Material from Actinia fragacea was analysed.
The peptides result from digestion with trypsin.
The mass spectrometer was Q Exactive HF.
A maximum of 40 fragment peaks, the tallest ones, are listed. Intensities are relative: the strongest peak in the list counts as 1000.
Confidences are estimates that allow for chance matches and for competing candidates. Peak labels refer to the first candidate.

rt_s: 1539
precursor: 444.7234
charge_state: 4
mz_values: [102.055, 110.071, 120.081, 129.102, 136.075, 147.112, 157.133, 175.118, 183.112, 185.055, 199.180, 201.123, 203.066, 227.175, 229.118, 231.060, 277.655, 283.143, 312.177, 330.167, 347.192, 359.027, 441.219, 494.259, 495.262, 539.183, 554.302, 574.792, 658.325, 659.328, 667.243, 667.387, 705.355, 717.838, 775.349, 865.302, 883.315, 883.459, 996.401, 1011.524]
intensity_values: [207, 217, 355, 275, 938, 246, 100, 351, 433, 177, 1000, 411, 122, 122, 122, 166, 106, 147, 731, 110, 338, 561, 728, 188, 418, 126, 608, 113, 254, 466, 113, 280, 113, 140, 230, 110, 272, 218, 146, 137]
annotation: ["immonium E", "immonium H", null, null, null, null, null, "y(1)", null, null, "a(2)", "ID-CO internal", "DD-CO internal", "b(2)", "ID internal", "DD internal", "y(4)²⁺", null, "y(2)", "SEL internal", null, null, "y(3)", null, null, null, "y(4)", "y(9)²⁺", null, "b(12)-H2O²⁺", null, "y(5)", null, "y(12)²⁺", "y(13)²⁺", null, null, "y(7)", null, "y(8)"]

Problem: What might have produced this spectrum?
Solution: LIDDGNHQSELIEHR
Confidence: 99%

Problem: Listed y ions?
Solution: y1, y2, y3, y4, y5, y7, y8, y9, y12 and y13.